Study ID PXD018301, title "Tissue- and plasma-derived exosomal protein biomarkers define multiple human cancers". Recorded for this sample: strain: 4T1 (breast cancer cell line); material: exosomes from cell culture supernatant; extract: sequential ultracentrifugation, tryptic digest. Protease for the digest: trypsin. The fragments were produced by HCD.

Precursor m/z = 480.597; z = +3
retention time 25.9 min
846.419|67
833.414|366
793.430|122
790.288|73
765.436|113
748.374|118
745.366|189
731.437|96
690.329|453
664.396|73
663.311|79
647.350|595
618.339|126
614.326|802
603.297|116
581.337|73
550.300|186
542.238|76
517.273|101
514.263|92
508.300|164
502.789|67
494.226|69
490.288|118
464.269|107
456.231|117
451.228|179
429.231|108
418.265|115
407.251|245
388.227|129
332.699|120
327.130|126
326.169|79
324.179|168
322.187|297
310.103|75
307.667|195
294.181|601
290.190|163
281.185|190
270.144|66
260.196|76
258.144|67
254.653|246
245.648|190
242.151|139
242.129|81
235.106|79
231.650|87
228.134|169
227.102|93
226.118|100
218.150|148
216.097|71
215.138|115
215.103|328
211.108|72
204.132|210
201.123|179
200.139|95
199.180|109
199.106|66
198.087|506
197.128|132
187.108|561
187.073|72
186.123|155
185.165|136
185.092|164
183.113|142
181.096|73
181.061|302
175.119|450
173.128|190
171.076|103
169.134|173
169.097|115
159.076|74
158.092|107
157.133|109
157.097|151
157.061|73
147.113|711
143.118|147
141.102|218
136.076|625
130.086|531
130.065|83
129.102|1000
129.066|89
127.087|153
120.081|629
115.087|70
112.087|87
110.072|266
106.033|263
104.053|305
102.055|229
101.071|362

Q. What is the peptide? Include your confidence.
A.
#1 RLHTVGEPVEFR, probability 0.99

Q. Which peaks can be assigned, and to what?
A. 102.055 = imm E; 110.072 = imm H; 112.087 = imm R-NH3; 120.081 = imm F; 127.087 = b2-NH3^2+; 158.092 = y1-NH3; 175.119 = y1; 204.132 = b3^2+; 226.118 = y3^2+; 245.648 = b4-H2O^2+; 254.653 = b4^2+; 258.144 = internal TVG; 322.187 = y2; 324.179 = y5^2+; 326.169 = internal EPV; 332.699 = b6^2+; 407.251 = b3; 451.228 = y3; 490.288 = b4-H2O; 508.300 = b4; 517.273 = y9^2+; 550.300 = y4; 647.350 = y5; 664.396 = b6; 765.436 = a7; 793.430 = b7; 833.414 = y7

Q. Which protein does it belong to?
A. Immunoglobulin superfamily member 3 (IGSF3, O75054, Homo sapiens), residues 290 to 301; number of other genes with the same peptide: 1.

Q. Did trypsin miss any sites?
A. 1, C-terminal to R1.

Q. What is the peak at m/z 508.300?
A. mz=508.300; ion=b4; description=the first 4 residues (RLHT), charge 1+

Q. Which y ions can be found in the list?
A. y1, y2, y3, y4, y5, y7 and y9.